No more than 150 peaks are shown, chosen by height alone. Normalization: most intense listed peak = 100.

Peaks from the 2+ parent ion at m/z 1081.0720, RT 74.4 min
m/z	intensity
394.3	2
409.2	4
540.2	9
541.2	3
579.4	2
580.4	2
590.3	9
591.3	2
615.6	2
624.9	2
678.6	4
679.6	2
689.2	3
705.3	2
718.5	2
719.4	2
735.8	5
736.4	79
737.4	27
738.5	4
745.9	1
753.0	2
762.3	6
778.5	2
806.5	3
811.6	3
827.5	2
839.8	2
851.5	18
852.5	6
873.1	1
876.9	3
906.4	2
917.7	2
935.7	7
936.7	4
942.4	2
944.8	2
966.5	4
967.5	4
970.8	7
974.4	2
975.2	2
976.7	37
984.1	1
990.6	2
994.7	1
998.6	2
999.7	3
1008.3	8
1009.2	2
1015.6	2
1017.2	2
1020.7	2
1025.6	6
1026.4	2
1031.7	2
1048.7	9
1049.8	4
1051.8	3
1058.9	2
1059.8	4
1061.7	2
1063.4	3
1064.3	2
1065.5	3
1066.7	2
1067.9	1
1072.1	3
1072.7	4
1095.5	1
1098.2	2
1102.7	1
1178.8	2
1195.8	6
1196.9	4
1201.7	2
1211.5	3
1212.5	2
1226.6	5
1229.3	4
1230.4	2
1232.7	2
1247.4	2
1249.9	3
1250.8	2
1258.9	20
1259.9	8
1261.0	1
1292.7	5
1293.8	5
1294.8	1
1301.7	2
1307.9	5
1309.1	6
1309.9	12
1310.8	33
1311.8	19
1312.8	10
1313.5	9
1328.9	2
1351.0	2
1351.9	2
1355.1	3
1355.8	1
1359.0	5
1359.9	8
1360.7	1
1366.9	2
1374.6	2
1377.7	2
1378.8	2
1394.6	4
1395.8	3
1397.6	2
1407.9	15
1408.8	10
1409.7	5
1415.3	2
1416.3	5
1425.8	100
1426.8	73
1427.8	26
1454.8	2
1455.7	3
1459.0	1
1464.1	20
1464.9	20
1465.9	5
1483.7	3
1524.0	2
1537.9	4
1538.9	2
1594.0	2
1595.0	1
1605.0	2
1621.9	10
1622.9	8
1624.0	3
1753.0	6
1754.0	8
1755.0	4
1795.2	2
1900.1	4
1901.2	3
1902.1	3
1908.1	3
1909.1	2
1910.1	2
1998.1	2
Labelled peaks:
409.2 → y3 +FDK
540.2 → y4 +M
736.4 → y6 +PV
851.5 → y7 +D
966.5 → y8 +D
1226.6 → y10 +LF
1483.7 → y13 +GAE
1908.1 → y17
678.6 → b6
806.5 → b8 +GA
935.7 → b9 +E
1048.7 → b10 +L
1195.8 → b11 +F
1310.8 → b12 +D
1425.8 → b13 +D
1621.9 → b15 +PV
1753.0 → b16 +M
1900.1 → b17 +F
1293.8 → b12-NH3
1407.9 → b13-H2O
1605.0 → b15-NH3
778.5 → a8
541.2 → y4 iso1
679.6 → b6 iso1
737.4 → y6 iso1
852.5 → y7 iso1
936.7 → b9 iso1
1049.8 → b10 iso1
1196.9 → b11 iso1
1294.8 → b12-NH3 iso1
1311.8 → b12 iso1
1408.8 → b13-H2O iso1
1622.9 → b15 iso1
1901.2 → b17 iso1
1909.1 → y17 iso1
Match: RPLLVVGAELFDDPVMFDK (prob. 0.99)
Matched intensity: 45%
Bond coverage: 11 of 18
Observed mass: 2160.129 Da
Order taken from the database: R1-P2, L3-V6, G7-A8, P14-V15, D18-K19

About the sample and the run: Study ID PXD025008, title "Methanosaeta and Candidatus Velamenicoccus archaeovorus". Sample conditions: run type: fraction series; organism: Methanosaeta and Candidatus Velamenicoccus archaeovorus (enrichment culture); material: cells; medium: methanogenic medium with limonene as carbon source; fraction: gel slice 10. The proteins had been digested by trypsin. Fragmentation: CID; instrument: LTQ Orbitrap Velos. Low-resolution MS/MS; allow 0.5 m/z on fragment masses.